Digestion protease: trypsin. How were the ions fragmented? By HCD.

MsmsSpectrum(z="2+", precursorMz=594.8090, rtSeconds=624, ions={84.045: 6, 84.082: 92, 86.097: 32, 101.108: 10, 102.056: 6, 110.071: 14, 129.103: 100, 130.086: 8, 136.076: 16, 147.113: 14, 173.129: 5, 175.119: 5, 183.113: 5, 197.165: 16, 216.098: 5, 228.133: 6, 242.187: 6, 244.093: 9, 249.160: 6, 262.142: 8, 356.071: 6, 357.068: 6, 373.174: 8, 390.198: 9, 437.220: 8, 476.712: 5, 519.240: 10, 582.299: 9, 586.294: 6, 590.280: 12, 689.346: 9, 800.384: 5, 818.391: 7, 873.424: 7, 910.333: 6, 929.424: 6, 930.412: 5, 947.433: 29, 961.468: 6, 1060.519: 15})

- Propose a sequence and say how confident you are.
  KIEEVAEQDK
How sure: very strong, 99%

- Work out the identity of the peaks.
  {"84.045": "Imm-E-H2O", "84.082": "Imm-K-NH3", "86.097": "Imm-L/I", "101.108": "a1", "102.056": "Imm-E", "129.103": "y1-H2O", "130.086": "y1-NH3", "147.113": "y1", "242.187": "b2", "262.142": "y2", "373.174": "y3-NH3", "390.198": "y3", "519.240": "y4", "586.294": "precursor-NH3^2", "590.280": "y5", "689.346": "y6", "800.384": "y7-H2O", "818.391": "y7", "929.424": "y8-H2O", "930.412": "y8-NH3", "947.433": "y8", "1060.519": "y9"}

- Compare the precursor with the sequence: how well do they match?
  The calculated m/z is 594.8090, so the error is +0.1 ppm.